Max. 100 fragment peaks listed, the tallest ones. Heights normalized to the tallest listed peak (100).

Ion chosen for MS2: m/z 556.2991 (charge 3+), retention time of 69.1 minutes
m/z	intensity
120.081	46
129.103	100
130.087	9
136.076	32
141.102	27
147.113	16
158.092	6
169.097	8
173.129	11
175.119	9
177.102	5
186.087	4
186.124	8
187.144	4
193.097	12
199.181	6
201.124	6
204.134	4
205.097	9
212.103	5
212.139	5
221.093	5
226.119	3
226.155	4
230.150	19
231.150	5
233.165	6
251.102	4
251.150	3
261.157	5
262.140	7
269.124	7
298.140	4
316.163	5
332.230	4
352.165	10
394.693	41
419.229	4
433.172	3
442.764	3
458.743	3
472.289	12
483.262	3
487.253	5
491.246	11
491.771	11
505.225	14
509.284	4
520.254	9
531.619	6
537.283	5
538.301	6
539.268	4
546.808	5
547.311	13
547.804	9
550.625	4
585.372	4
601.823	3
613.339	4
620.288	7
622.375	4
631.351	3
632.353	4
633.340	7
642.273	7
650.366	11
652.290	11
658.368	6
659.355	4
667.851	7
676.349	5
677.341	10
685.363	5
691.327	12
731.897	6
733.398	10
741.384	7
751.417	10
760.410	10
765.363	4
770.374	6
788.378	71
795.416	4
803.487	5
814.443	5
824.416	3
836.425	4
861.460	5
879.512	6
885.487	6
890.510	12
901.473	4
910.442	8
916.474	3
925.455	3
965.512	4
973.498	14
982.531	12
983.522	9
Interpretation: K[Carbamidomethyl]FGFITKPAETQDK
Reliability: tentative
Next best: [Carbamidomethyl]-KFGFITKPAETQDK, doubtful
The site of the modification is ambiguous.
Assigned peaks for the first candidate: 120.081 -> immonium F | 129.103 -> y1-H2O | 130.087 -> y1-NH3 | 147.113 -> y1 | 158.092 -> b2-H2O++ | 262.140 -> y2 | 298.140 -> PAE internal | 316.163 -> b2-NH3 | 352.165 -> FGF internal | 394.693 -> y7++ | 419.229 -> GFIT internal | 458.743 -> y8++ | 491.246 -> y4 | 509.284 -> a4 | 520.254 -> b4-NH3 | 537.283 -> b4 | 550.625 -> parent-NH3+++ | 620.288 -> y5 | 622.375 -> a5 | 632.353 -> b5-H2O | 633.340 -> b5-NH3 | 642.273 -> PAETQD internal | 650.366 -> b5 | 667.851 -> y12++ | 691.327 -> y6 | 733.398 -> b6-H2O | 741.384 -> y13++ | 751.417 -> b6 | 770.374 -> y7-H2O | 788.378 -> y7 | 879.512 -> b7 | 916.474 -> y8

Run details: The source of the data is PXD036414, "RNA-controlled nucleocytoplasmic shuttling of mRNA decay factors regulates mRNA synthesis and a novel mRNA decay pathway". Sample source (organism): Saccharomyces cerevisiae. FLAG-tagged Xrn1 interactome affinity purified from yeast, separated by SDS-PAGE, in-gel trypsin digestion, LC-MS/MS on Q Exactive. The sample: treatment: anti-FLAG pull-down (bait Xrn1-FLAG); extract: SDS-PAGE in-gel tryptic digest. Digestion was done with trypsin. MS2 spectra: HCD, acquired on Q Exactive.